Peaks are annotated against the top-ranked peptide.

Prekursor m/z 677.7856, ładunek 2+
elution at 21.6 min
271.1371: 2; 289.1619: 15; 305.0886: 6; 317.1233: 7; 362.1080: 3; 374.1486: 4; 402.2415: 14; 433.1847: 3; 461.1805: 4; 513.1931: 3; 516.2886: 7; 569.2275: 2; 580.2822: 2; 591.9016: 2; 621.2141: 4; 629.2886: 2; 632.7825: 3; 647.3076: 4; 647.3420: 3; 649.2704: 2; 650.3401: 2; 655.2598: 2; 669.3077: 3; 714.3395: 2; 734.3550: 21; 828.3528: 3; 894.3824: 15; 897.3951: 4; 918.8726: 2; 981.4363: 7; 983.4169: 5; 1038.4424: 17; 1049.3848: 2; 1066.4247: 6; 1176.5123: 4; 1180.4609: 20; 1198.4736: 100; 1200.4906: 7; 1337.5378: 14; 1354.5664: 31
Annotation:
- 289.1619: y3 +GGR
- 402.2415: y4 +I
- 516.2886: y5 +N
- 647.3420: y6 +M
- 734.3550: y7 +S
- 894.3824: y8 +C[Carbamidomethyl]
- 981.4363: y9 +S
- 1038.4424: y10 +G
- 1198.4736: y11 +C[Carbamidomethyl]
- 649.2704: y12++ +V
- 317.1233: b3 +GVC[Carbamidomethyl]
- 374.1486: b4 +G
- 461.1805: b5 +S
- 621.2141: b6 +C[Carbamidomethyl]
- 1066.4247: b10
- 1180.4609: b12 +GG
- 1049.3848: b10-NH3
- 433.1847: a5
- 1354.5664: precursor
- 305.0886: int(C[Carbamidomethyl]GS)
Rank 1: GVC[Carbamidomethyl]GSC[Carbamidomethyl]SMNIGGR [confident, 99%]
Precursor error: -1.6 ppm
Share of listed intensity explained: 80%
Source protein: Succinate dehydrogenase iron-sulfur subunit (CCNA_03641, A0A0H3CC40)
Protein positions: 83-95
Precursor neutral mass: 1353.557 Da
Termini: one end was not made by the enzyme
Stretches of unproven order: none

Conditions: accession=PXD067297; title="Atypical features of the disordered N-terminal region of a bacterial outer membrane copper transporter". The sample originates from Caulobacter vibrioides NA1000. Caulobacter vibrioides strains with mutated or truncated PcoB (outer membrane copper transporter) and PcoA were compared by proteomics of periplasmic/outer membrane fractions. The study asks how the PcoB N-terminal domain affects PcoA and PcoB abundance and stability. Experimental condition: strain: NA1000; medium: PYE. Protease for the digest: trypsin. Mass spectrometer: timsTOF Pro.